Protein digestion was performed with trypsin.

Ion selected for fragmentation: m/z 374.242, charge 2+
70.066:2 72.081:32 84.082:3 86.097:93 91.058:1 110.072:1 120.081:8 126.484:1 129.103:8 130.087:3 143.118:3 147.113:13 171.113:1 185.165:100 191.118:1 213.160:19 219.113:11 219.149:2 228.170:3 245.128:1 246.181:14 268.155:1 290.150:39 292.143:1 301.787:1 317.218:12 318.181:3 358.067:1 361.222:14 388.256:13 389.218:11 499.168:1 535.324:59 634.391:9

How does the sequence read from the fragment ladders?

The 2+ precursor ion, m/z 374.242, has neutral mass 746.469 Da.

y ladder as read from the C-terminus, with water plus a proton (19.018) as the base:
y1 147.113: +128.095 = K
y2 246.181: +99.068 = V
y3 317.218: +71.037 = A
y4 388.256: +71.038 = A
y5 535.324: +147.068 = F
y6 634.391: +99.067 = V
Subtract the last y ion from the whole peptide (MH+): 113.09 = L/I

Matched to LVFAAVK, 746.469 Da calc. These steps cannot tell L from I.

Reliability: 99%
Ion assignments: 185.165 -> a2, 86.097 -> Imm-L/I, 535.324 -> y5, 290.150 -> int. FAA, 72.081 -> Imm-V, 213.160 -> b2, 246.181 -> y2, 147.113 -> y1, 388.256 -> y4, 317.218 -> y3, 389.218 -> int. VFAA, 219.113 -> int. FA, 634.391 -> y6, 120.081 -> Imm-F, 129.103 -> y1-H2O, 318.181 -> int. VFA, 84.082 -> Imm-K-NH3, 130.087 -> y1-NH3, 143.118 -> int. AV-CO, 228.170 -> y2-H2O, 191.118 -> int. FA-CO, 171.113 -> int. AV